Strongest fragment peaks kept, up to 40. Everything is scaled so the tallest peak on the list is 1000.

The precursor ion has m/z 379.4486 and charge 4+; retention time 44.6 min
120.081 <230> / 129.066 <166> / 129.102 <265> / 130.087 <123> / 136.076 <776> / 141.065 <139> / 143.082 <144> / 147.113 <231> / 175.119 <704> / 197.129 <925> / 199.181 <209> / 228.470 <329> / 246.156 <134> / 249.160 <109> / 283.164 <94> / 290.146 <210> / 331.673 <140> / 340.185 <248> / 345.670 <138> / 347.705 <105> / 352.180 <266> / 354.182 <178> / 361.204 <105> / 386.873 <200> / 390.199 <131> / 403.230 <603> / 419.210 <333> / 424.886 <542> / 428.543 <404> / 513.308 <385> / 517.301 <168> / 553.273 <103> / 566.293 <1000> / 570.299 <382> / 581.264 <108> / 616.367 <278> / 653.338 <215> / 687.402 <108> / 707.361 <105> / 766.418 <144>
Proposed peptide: ELNDRLAHYIDR
Reliability: 0.99
Mods: none | Chemical formula: C65H103N21O21 | Precursor error: +1.0 ppm | Matched intensity: 38% | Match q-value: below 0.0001 | Protein match: Lamin-B2 (LMNB2, Q03252) | Precursor neutral mass: 1513.765 Da | Order not shown by the fragments: E1-L2, D4-A7
Fragment annotation:
y4: 566.29
imm Y: 136.08
y1: 175.12
y3: 403.23
y10+++: 424.89
y5++: 352.18
y2: 290.15
y9+++: 386.87

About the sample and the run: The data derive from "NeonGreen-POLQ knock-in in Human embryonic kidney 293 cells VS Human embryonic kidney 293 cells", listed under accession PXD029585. Biological source: Homo sapiens. Experimental condition: strain: HEK-293T; material: nuclear extract; extract: mNeonGreen-Trap immunoprecipitation. Cleavage enzyme: trypsin. Run on Orbitrap Exploris 480, fragmented with HCD.